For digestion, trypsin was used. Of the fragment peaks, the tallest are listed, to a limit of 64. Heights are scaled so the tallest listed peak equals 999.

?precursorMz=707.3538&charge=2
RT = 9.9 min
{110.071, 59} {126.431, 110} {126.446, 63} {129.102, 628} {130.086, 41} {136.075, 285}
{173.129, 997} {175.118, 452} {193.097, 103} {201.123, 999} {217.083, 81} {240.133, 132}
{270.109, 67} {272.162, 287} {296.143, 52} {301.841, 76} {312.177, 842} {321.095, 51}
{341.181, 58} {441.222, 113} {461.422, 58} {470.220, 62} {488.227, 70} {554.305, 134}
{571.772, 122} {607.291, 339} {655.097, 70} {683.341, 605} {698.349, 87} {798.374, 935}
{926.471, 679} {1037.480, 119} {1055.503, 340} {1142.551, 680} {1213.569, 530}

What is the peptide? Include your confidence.
SLASEKDELEHR
Match confidence: 99%

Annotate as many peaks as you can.
110.071 = imm(H), 173.129 = a2, 175.118 = y1, 201.123 = b2, 217.083 = internal-SE, 272.162 = b3, 312.177 = y2, 341.181 = b4-H2O, 441.222 = y3, 470.220 = b5-H2O, 488.227 = b5, 554.305 = y4, 571.772 = y9(2+), 607.291 = y10(2+), 683.341 = y5, 698.349 = precursor-H2O(2+), 798.374 = y6, 926.471 = y7, 1055.503 = y8, 1142.551 = y9, 1213.569 = y10